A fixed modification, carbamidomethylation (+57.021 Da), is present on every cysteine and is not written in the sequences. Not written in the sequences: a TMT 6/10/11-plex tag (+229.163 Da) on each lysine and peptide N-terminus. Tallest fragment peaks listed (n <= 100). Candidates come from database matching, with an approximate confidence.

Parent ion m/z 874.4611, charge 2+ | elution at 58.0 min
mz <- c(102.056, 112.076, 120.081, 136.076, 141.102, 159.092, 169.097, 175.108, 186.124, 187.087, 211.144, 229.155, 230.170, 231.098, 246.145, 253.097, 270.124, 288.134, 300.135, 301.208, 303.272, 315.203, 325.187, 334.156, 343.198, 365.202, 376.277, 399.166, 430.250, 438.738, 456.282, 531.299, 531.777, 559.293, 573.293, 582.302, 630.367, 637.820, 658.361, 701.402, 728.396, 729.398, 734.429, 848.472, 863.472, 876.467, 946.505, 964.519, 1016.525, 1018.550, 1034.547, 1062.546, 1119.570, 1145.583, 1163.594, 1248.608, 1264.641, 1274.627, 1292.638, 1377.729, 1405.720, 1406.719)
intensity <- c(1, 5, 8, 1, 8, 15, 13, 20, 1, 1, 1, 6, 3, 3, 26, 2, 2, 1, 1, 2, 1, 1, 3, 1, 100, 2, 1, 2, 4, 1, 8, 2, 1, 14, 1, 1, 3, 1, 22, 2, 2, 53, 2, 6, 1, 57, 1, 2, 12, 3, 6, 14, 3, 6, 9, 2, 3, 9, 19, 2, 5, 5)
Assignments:
- 229.155: y2 +PL
- 456.282: y4 +NI
- 734.429: b4
- 863.472: b5 +E
- 964.519: b6 +T
- 211.144: y2-H2O
- 946.505: b6-H2O
- 102.056: Imm-E
- 136.076: Imm-Y
- 230.170: cleaved tag
Peptide call: LYIDETVNDNIPL, probability 0.75; alternatively something unlisted, probability 0.25

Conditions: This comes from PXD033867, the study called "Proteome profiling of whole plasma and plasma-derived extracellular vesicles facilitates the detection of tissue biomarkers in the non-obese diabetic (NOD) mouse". The biological source of the sample is Mus musculus. Conditions of this sample: strain: NOD; fraction: HiRIEF fraction 01. Protein cleavage by trypsin. Mass spectrometer: Q Exactive HF. Fragmentation method: HCD.